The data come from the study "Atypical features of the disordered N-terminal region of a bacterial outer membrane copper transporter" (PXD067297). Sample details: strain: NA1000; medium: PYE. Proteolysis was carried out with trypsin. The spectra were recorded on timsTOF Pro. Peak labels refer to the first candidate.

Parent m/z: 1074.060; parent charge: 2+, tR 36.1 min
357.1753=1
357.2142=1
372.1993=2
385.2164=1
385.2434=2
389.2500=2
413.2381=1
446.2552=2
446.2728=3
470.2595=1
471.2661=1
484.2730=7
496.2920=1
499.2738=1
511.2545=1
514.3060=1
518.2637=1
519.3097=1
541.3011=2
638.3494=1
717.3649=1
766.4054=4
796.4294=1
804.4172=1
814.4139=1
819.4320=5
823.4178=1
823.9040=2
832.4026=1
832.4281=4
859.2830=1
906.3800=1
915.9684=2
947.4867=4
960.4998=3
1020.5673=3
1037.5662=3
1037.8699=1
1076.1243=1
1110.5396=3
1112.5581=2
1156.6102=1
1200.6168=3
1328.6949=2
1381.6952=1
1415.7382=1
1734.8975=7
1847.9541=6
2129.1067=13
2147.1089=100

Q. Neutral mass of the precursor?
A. 2146.105 Da, from (m/z − 1.00728) × 2.

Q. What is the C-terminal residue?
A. R, that is, arginine.

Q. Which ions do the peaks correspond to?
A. [(389.2500, "y3"), (446.2728, "y4"), (819.4320, "y8"), (947.4867, "y10"), (1110.5396, "y11"), (1381.6952, "y14"), (832.4281, "y17^2+"), (1734.8975, "y18"), (1847.9541, "y19"), (413.2381, "b4"), (484.2730, "b5"), (541.3011, "b6"), (638.3494, "b7"), (766.4054, "b8"), (823.4178, "b9"), (1037.5662, "b11"), (1200.6168, "b12"), (1328.6949, "b14"), (1415.7382, "b15"), (823.9040, "y17-NH3^2+"), (915.9684, "y19-NH3^2+"), (385.2434, "a4"), (2147.1089, "parent")]

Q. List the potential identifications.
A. VEALAGPQGTLYGASSQAGTLR - 99%

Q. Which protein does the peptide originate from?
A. TonB-dependent receptor (CCNA_03227, A0A0H3CB54), residues 145 to 166.

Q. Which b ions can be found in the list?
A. b4, b5, b6, b7, b8, b9, b11, b12, b14 and b15.

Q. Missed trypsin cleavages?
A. It has none.